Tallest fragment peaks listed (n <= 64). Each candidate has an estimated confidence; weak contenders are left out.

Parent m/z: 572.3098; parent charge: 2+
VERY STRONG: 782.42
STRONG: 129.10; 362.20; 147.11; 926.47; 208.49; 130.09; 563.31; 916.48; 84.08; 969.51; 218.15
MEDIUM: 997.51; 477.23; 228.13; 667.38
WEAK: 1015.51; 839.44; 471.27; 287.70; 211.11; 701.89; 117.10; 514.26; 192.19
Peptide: VQSRPVDGSAK (confidence 99%)
Molecular formula: C47H82N16O17; Monoisotopic mass: 1142.6044 Da; Precursor error: +0.6 ppm; Explained intensity: 87%; Bonds covered: 7 of 10
Marked peaks:
782.42  b7
129.10  y1-H2O
362.20  y4
147.11  y1
926.47  b9
130.09  y1-NH3
563.31  prec-H2O^2+
916.48  y9
84.08  immonium K-NH3
969.51  a10
218.15  y2
997.51  b10
477.23  y5
228.13  b2
667.38  b6
839.44  b8
471.27  b4
211.11  b2-NH3
514.26  y10-NH3^2+

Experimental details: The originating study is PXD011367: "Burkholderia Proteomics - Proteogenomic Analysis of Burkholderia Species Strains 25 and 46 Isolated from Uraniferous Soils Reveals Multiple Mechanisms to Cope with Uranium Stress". Sample organism: Burkholderia sp. H5.7(2011). Recorded for this sample: strain: SRS-46; genome: SAMN08567954; material: cells; treatment: uranyl nitrate; dose: 1000 µM uranium; time: 1 day; medium: 4 M medium with 0.04% yeast extract. The protease here was trypsin. Run on Q Exactive.